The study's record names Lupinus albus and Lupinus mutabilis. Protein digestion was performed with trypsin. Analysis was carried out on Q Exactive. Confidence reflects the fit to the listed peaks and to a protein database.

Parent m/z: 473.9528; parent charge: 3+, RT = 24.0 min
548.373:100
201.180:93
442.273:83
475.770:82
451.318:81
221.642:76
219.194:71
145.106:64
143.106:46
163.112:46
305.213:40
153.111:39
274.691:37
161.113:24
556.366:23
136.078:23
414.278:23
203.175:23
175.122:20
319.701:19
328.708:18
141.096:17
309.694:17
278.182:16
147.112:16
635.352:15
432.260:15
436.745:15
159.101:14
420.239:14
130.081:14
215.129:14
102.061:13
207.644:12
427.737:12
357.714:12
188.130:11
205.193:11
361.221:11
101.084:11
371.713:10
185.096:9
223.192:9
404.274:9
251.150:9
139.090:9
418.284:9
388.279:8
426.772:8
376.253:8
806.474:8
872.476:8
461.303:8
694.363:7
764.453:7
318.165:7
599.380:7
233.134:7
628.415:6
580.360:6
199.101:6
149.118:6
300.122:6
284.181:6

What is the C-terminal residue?
K, lysine.

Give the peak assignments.
* 548.373 = y2
* 442.273 = b1
* 451.318 = y1
* 221.642 = b1^2
* 305.213 = intact tag
* 274.691 = y2^2
* 414.278 = a1
* 319.701 = b3-18^2
* 328.708 = b3^2
* 278.182 = b2^2
* 436.745 = b5^2
* 427.737 = b5-18^2
* 872.476 = b5
* 764.453 = y4
* 628.415 = a3

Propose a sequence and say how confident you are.
[+304.2054]-HLTTDPK[+304.2054]
Est. probability: 95%
Competing matches: none found

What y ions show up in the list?
y1, y2 and y4.

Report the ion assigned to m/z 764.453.
The ion y4 gives the peak at m/z 764.453; it corresponds to the last 4 residues (TDPK), charge 1+.

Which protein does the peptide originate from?
Putative proteasome activator complex subunit 4 domain, proteasome activator Blm10, mid region (Lalb_Chr18g0050431, A0A6A4NXN4, Lupinus albus), residues 1052 to 1058; the same sequence is also encoded elsewhere (other genes: 2).